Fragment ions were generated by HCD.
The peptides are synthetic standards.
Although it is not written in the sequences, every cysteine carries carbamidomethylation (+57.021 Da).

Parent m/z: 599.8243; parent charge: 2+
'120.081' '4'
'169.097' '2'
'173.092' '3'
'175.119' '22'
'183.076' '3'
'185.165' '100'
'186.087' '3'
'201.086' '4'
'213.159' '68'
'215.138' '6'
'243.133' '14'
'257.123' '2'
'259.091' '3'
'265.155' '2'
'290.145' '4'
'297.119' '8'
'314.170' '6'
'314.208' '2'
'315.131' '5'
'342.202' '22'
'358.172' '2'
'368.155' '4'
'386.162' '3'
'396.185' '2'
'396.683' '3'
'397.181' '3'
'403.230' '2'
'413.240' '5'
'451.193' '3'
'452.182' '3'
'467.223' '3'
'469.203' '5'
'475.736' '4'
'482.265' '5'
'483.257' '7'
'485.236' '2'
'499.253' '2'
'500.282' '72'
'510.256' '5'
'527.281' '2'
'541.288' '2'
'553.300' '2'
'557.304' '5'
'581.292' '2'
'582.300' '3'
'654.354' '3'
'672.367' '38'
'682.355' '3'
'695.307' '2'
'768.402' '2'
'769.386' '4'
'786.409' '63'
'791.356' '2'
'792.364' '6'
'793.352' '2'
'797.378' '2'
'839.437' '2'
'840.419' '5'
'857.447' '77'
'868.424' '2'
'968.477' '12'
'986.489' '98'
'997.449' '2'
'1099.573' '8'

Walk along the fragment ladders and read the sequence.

The 2+ precursor ion, m/z 599.8243, has neutral mass 1197.634 Da.

y series, reading in from the C-terminus, initial value water plus a proton (19.018):
y1 175.119: +156.101 = R
y2 290.145: +115.026 = D
y3 403.230: +113.085 = L/I
y4 500.282: +97.052 = P
y6 672.367: +172.085 = a gap that fits A + T (order open)
y7 786.409: +114.042 = N
y8 857.447: +71.038 = A
y9 986.489: +129.042 = E
y10 1099.573: +113.084 = L/I
What remains between the final y ion and the whole peptide (MH+)? 99.07 = V

The b-ion series, read from the N-terminus, with a start of 1.007 (one proton):
b2 213.159: +212.152 = a gap that fits L/I + V (order open)
b3 342.202: +129.043 = E
b4 413.240: +71.038 = A
b5 527.281: +114.041 = N

What the steps support is VLEAN[gap 172.085]PLDR; they leave the rest open. Read L as L or I.

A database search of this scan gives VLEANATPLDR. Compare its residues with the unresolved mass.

172.085 Da is AT, whose residues add up to 172.085.
Its calculated mass is 1197.635 Da, and the precursor gives 1197.634.

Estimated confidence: 99%
What each peak is:
185.165 → a_2
986.489 → y_9
857.447 → y_8
500.282 → y_4
213.159 → b_2
786.409 → y_7
672.367 → y_6
175.119 → y_1
342.202 → b_3
243.133 → int(LE)
968.477 → y_9-H2O
297.119 → int(EAN-H2O)
1099.573 → y_10
483.257 → y_4-NH3
215.138 → int(LE-CO)
314.170 → int(LEA)
413.240 → b_4
510.256 → b_5-NH3
840.419 → y_8-NH3
315.131 → int(EAN)
201.086 → int(EA)
769.386 → y_7-NH3
290.145 → y_2
183.076 → int(EA-H2O)
186.087 → int(AN)
173.092 → int(AT)
654.354 → y_6-H2O
581.292 → b_6-NH3
839.437 → y_8-H2O
527.281 → b_5
541.288 → y_10-H2O^2
485.236 → y_9-NH3^2
257.123 → int(ANA)
768.402 → y_7-H2O
403.230 → y_3
314.208 → a_3
358.172 → int(ANAT)